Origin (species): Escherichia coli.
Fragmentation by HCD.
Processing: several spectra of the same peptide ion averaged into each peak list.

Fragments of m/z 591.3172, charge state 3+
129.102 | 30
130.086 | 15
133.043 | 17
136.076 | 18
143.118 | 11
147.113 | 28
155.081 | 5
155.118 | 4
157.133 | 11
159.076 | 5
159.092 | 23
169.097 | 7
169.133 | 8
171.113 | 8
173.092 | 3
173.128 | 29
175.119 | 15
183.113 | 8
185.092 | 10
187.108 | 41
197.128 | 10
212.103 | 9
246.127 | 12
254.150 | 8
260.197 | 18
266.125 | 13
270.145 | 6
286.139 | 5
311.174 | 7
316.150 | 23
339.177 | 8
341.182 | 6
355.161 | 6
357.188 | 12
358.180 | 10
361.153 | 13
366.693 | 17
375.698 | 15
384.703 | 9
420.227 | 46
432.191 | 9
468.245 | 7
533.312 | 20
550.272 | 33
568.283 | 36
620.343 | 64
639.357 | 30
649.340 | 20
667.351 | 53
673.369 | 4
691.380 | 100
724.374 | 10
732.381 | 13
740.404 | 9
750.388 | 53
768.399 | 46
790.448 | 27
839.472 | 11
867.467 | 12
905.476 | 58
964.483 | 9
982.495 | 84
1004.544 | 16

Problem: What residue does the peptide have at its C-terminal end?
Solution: The residue is lysine (K).

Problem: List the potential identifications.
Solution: {"EARPNVTVDVASLC[Carbamidomethyl]LK": "confident, 99%"}

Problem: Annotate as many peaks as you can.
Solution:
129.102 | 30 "y1-18"
130.086 | 15 "y1-17"
133.043 | 17 "imm(C(cam))"
136.076 | 18 "?"
143.118 | 11 "int VA-28"
147.113 | 28 "y1"
155.081 | 5 "?"
155.118 | 4 "?"
157.133 | 11 "?"
159.076 | 5 "int AS"
159.092 | 23 "?"
169.097 | 7 "?"
169.133 | 8 "?"
171.113 | 8 "int VA"
173.092 | 3 "a2"
173.128 | 29 "?"
175.119 | 15 "?"
183.113 | 8 "?"
185.092 | 10 "?"
187.108 | 41 "?"
197.128 | 10 "?"
212.103 | 9 "int PN"
246.127 | 12 "?"
254.150 | 8 "?"
260.197 | 18 "y2"
266.125 | 13 "?"
270.145 | 6 "?"
286.139 | 5 "int DVA"
311.174 | 7 "int PNV"
316.150 | 23 "int TVD"
339.177 | 8 "b3-18"
341.182 | 6 "?"
355.161 | 6 "?"
357.188 | 12 "b3"
358.180 | 10 "?"
361.153 | 13 "int SLC[Carbamidomethyl]"
366.693 | 17 "?"
375.698 | 15 "b7-18^2"
384.703 | 9 "b7^2"
420.227 | 46 "y3"
432.191 | 9 "int ASLC[Carbamidomethyl]"
468.245 | 7 "?"
533.312 | 20 "y4"
550.272 | 33 "b5-18"
568.283 | 36 "b5"
620.343 | 64 "y5"
639.357 | 30 "a6"
649.340 | 20 "b6-18"
667.351 | 53 "b6"
673.369 | 4 "y6-18"
691.380 | 100 "y6"
724.374 | 10 "?"
732.381 | 13 "?"
740.404 | 9 "a7"
750.388 | 53 "b7-18"
768.399 | 46 "b7"
790.448 | 27 "y7"
839.472 | 11 "a8"
867.467 | 12 "b8"
905.476 | 58 "y8"
964.483 | 9 "b9-18"
982.495 | 84 "b9"
1004.544 | 16 "y9"

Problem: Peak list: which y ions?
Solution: y1, y2, y3, y4, y5, y6, y7, y8 and y9.